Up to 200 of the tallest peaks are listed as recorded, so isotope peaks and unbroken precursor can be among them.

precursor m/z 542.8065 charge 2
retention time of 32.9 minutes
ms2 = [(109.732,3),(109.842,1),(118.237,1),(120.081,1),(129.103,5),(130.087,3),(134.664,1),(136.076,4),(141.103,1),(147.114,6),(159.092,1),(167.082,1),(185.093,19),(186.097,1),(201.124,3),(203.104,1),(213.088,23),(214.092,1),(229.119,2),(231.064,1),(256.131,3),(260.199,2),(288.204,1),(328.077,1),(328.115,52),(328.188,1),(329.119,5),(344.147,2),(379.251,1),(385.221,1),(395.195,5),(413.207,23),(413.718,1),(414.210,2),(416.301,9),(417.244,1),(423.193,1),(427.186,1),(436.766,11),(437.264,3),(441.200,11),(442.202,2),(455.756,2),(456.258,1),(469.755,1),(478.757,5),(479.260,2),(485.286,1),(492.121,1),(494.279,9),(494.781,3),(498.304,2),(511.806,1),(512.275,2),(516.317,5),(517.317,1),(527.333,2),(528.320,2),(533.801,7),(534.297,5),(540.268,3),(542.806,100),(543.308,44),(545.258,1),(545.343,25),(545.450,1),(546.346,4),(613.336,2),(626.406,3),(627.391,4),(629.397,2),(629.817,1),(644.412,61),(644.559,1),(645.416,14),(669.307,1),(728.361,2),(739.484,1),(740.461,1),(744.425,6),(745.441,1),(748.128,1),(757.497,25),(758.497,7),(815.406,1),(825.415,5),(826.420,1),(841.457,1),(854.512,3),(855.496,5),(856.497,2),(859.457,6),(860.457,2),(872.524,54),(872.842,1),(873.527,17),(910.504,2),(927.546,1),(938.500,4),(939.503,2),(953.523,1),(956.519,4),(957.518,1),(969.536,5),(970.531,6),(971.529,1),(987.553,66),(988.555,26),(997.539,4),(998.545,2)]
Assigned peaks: 147.114 y_1, 260.199 y_2, 416.301 y_3, 545.343 y_4, 644.412 y_5, 757.497 y_6, 379.251 y_6++, 872.524 y_7, 436.766 y_7++, 987.553 y_8, 494.279 y_8++, 213.088 b_2, 328.115 b_3, 441.200 b_4, 540.268 b_5, 669.307 b_6, 825.415 b_7, 413.207 b_7++, 938.500 b_8, 469.755 b_8++, 129.103 y_1-H2O, 130.087 y_1-NH3, 527.333 y_4-H2O, 528.320 y_4-NH3, 626.406 y_5-H2O, 627.391 y_5-NH3, 739.484 y_6-H2O, 854.512 y_7-H2O, 855.496 y_7-NH3, 969.536 y_8-H2O, 970.531 y_8-NH3, 423.193 b_4-H2O, 185.093 a_2, 512.275 a_5, 910.504 a_8, 533.801 prec-H2O++, 542.806 prec++, 201.124 internal DI-CO, 229.119 internal DI, 231.064 internal DD, 328.188 internal DIV, 344.147 internal DDI, 385.221 internal VER, 498.304 internal IVER, 186.097 a_2 13C, 214.092 b_2 13C, 329.119 b_3 13C, 437.264 y_7++ 13C, 442.202 b_4 13C, 494.781 y_8++ 13C, 543.308 prec++ 13C, 546.346 y_4 13C, 645.416 y_5 13C, 758.497 y_6 13C, 826.420 b_7 13C, 856.497 y_7-NH3 13C, 873.527 y_7 13C, 939.503 b_8 13C, 971.529 y_8-NH3 13C, 988.555 y_8 13C
Peptide candidates:
  PDDIVERLK (confident)
Formula: C47H81N13O16 | Share of listed intensity explained: 88% | Backbone bonds with an ion: 8 of 8 | Measured neutral mass: 1083.598 Da | Termini: one end was not made by the enzyme | Stretches of unproven order: none

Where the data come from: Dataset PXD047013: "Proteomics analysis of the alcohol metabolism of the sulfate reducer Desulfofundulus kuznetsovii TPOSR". Derived from Desulfofundulus sp. TPOSR. Conditions of this sample: strain: TPOSR (DSM 110707); genome: GCF_011393055.1; material: cells; treatment: methanol (20 mM) as electron donor; time: mid-exponential phase. Protein digestion was performed with trypsin. Spectra were recorded on Orbitrap Exploris 480 using HCD fragmentation.